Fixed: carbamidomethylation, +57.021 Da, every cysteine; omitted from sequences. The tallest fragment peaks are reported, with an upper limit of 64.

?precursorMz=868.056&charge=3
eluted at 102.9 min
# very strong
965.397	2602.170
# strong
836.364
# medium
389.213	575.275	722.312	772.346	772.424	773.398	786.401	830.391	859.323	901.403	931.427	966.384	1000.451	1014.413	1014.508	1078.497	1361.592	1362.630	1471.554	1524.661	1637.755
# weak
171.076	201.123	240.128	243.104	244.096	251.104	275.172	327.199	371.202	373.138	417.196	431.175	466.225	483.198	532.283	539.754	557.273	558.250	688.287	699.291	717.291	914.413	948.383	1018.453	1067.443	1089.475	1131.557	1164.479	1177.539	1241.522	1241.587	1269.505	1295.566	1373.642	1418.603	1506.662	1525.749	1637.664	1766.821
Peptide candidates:
- SKNEEELTSLDDYIENM[+15.9949]GENQK (confidence 99%)
Chemical formula: C106H168N28O46S | Calculated monoisotopic mass: 2601.1388 Da | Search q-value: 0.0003 | Neutral mass: 2601.146 Da | Peptide ends: one end was not made by the enzyme | Order not fixed by the main ion series: S1-E6, G18-E19, Q21-K22
Fragment ions:
y8 965.397
y7 836.364
y5 575.275
b7 830.391
y9 1078.497
y3 389.213
b8 931.427
y6 722.312
b12 1361.592
b14 1637.755
b9-H2O 1000.451
b13 1524.661
y8-CH4SO 901.403
b9 1018.453
y9++ 539.754
internal SLDD 431.175
y5-H2O 557.273
b6-H2O 699.291
y8-NH3 948.383
y8++ 483.198
b6 717.291
internal TSLD 417.196
b8-NH3 914.413
b10 1131.557
y10-CH4SO 1177.539
b13-H2O 1506.662
y2 275.172
y3-H2O 371.202
b8++ 466.225
y5-NH3 558.250
b20++ 1164.479
internal SL 201.123
b15 1766.821

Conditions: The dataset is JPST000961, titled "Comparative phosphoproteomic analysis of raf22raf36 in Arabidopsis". Organism: Arabidopsis thaliana. The sample was digested using trypsin. The spectra were recorded on TripleTOF 5600.